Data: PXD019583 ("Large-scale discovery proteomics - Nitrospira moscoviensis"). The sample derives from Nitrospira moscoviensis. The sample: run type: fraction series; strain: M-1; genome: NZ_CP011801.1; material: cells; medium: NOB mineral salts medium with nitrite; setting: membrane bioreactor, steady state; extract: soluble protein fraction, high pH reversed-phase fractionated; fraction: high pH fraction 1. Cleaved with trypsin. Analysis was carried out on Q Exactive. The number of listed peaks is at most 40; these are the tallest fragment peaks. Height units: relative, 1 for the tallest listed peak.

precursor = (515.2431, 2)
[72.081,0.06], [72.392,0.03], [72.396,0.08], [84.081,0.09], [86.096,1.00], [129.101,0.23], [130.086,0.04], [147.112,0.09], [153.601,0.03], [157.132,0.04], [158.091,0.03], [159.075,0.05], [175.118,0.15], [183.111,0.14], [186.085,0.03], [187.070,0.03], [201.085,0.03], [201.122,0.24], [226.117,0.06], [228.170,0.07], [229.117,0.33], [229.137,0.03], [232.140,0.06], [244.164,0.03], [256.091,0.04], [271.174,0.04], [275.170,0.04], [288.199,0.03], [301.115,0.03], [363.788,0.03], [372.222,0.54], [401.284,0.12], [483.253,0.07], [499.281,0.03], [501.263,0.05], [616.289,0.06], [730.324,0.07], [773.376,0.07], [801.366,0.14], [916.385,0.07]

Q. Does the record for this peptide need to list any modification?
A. The answer is no.

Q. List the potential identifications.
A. LDANDEPGAK - 0.99

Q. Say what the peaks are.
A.
* 84.081 = immonium K-NH3
* 86.096 = immonium L/I
* 129.101 = y1-H2O
* 130.086 = y1-NH3
* 147.112 = y1
* 158.091 = int. AN-CO
* 159.075 = int. DA-CO
* 186.085 = int. AN
* 187.070 = int. DA
* 201.122 = a2
* 226.117 = int. PGA
* 229.117 = b2
* 275.170 = y3
* 301.115 = int. DAN
* 372.222 = y4
* 483.253 = y5-H2O
* 501.263 = y5
* 616.289 = y6
* 730.324 = y7
* 801.366 = y8

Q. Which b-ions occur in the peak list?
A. b2.

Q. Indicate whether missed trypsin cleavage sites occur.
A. The peptide contains none.

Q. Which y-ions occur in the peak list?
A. y1, y3, y4, y5, y6, y7 and y8.